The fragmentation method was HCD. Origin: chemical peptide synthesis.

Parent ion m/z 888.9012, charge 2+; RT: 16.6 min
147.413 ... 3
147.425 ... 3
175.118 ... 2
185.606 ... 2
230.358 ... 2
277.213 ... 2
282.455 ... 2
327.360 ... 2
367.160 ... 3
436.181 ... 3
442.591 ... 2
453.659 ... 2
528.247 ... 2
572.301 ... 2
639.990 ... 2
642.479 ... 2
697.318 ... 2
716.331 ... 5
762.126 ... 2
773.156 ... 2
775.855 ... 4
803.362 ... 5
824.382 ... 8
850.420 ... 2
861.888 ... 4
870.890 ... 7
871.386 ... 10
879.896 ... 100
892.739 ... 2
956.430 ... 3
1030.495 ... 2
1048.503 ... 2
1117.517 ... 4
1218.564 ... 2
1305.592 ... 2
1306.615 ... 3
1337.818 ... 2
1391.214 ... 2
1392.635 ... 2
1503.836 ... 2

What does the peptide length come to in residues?
Peptide length = 17 residues.

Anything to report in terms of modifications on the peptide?
No modifications to list.

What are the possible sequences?
EPGTSSTSNLSSTSHER (almost certain)

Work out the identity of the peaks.
175.118 (y1); 367.160 (b4-H2O); 528.247 (y4); 716.331 (y6); 775.855 (y15++); 803.362 (y7); 824.382 (y16++); 879.896 (precursor-H2O++); 956.430 (b10-H2O); 1030.495 (y9); 1117.517 (y10); 1218.564 (y11); 1305.592 (y12); 1392.635 (y13)

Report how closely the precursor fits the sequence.
The calculated m/z comes out at 888.9034, for an error of -2.4 ppm.

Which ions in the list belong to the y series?
y1, y4, y6, y7, y9, y10, y11, y12, y13, y15 and y16.

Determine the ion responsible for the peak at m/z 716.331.
The m/z 716.331 peak is y6, meaning the last 6 residues (STSHER), charge 1+.

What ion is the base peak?
The annotation at m/z 879.896 is precursor-H2O++, which stands for the whole peptide after loss of water.